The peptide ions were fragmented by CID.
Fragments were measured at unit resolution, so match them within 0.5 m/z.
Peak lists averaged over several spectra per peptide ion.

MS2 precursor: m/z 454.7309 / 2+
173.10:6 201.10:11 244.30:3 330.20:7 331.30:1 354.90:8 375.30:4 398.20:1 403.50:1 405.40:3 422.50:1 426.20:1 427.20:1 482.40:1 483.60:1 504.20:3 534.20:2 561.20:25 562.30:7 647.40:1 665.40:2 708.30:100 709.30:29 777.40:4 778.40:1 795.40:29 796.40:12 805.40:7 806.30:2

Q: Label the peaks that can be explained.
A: 244.30 = y2 +PK, 375.30 = y3 +M, 504.20 = y4 +E, 561.20 = y5 +G, 708.30 = y6 +F, 354.90 = y6^2, 795.40 = y7 +S, 201.10 = b2 +IS, 405.40 = b4 +FG, 534.20 = b5 +E, 777.40 = y7-18, 330.20 = b3-18, 173.10 = a2, 562.30 = y5 13C, 709.30 = y6 13C, 796.40 = y7 13C

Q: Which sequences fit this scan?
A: ISFGEMPK [0.99]